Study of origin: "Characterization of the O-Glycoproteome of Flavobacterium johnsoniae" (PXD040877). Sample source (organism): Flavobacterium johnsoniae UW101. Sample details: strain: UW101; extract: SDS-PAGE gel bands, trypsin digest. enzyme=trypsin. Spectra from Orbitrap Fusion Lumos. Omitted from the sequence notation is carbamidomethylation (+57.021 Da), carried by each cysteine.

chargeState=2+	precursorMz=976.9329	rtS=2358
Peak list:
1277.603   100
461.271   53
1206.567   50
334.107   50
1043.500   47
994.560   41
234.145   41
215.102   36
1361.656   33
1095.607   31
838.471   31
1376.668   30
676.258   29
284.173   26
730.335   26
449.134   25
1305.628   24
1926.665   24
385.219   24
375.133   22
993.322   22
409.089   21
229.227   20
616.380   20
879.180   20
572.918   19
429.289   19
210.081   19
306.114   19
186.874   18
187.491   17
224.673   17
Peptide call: [Formyl]-SSMDQVAYEALDTETHK (prob. 80%)
Annotated peaks:
284.173	y(2)
385.219	y(3)
730.335	y(6)
1043.500	y(9)
1206.567	y(10)
1277.603	y(11)
1376.668	y(12)
334.107	b(3)
449.134	b(4)
676.258	b(6)
306.114	a(3)
375.133	int(MDQ)